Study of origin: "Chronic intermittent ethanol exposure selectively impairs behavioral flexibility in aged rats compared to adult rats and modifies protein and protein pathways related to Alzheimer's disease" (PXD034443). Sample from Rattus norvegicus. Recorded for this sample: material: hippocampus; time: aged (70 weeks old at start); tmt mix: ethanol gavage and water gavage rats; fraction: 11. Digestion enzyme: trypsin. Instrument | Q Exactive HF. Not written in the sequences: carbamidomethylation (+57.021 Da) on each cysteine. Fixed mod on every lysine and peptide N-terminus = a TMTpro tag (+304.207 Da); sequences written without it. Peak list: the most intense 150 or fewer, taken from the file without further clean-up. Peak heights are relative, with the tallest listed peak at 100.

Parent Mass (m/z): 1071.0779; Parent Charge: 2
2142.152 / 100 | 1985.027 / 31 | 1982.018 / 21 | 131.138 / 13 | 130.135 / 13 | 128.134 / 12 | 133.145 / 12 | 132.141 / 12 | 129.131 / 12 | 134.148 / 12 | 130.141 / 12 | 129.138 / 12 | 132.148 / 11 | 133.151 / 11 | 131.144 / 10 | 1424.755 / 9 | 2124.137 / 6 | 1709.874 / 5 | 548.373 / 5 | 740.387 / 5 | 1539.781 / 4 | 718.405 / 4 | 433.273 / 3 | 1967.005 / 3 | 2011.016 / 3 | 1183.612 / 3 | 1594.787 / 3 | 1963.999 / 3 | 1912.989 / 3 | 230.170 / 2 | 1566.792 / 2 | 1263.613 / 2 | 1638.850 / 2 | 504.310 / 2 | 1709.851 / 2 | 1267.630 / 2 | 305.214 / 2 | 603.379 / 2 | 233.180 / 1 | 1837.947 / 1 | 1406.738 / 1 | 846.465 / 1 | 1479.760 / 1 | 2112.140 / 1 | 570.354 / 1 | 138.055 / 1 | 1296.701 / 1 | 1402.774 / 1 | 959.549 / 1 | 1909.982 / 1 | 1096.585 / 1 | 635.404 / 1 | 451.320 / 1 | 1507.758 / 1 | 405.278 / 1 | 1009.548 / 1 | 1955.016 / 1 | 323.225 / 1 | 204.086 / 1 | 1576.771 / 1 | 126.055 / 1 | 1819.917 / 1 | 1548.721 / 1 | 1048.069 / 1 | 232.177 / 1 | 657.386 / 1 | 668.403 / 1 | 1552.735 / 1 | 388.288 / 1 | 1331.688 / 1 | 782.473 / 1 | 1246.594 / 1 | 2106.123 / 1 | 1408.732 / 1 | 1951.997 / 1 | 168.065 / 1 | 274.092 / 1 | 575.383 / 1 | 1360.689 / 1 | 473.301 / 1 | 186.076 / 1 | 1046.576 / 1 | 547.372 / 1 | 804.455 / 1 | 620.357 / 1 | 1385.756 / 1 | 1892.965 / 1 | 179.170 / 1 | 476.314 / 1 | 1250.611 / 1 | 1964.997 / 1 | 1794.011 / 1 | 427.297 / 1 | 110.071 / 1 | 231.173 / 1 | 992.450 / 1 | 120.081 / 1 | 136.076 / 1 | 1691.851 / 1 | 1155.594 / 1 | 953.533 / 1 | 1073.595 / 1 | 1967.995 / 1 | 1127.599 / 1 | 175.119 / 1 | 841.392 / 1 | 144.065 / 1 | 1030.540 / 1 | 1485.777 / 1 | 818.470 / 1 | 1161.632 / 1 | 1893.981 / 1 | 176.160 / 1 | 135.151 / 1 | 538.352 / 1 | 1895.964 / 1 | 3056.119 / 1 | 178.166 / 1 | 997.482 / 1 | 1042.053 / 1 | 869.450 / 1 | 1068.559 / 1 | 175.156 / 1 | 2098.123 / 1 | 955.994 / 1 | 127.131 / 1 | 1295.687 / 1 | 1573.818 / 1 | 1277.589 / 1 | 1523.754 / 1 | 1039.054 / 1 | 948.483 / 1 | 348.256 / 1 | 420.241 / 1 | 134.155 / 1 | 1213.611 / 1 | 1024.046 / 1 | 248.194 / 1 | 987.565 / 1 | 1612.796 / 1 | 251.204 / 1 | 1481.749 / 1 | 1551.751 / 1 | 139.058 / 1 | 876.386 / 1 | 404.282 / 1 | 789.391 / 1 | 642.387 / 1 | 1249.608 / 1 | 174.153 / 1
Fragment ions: no ion series assigned
Best hit: no reliable match